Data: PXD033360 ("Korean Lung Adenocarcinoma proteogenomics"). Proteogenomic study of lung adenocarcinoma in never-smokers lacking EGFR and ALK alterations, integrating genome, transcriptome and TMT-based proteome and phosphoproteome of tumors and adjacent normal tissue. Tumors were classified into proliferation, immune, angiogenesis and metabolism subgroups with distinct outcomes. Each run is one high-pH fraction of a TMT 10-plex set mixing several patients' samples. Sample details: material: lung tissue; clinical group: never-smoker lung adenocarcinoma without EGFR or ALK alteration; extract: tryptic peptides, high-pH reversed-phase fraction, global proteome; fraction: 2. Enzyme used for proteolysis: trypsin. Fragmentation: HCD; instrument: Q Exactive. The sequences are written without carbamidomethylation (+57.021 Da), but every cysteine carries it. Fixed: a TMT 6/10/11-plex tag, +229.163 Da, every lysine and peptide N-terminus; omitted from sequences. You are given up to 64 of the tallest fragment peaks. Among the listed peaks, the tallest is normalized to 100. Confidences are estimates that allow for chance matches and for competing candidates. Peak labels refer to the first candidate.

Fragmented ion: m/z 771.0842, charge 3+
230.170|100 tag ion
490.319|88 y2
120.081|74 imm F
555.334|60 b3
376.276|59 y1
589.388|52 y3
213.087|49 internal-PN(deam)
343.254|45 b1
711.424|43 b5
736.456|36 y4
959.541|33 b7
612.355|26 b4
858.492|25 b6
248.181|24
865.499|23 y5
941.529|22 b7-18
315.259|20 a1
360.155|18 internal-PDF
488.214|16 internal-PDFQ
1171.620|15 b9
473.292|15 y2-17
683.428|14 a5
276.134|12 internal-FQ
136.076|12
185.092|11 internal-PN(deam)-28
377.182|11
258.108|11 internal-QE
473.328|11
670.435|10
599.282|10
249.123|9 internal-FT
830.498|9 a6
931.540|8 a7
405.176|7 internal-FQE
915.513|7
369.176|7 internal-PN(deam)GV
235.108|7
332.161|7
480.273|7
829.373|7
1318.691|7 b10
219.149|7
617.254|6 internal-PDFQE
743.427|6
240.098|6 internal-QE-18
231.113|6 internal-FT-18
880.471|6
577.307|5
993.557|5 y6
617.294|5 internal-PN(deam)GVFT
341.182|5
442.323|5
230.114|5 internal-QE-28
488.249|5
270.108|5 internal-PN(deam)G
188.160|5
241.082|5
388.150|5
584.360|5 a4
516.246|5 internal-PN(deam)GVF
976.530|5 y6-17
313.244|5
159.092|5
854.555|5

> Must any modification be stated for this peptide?
Yes, the peptide has deamidation on N3.

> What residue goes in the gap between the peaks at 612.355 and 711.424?
The spacing of 99.069 matches valine (V), whose residue mass is 99.068.

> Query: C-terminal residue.
Residue: lysine (K).

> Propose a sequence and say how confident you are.
LPN(deam)GVFTPDFQEFVNK (98%)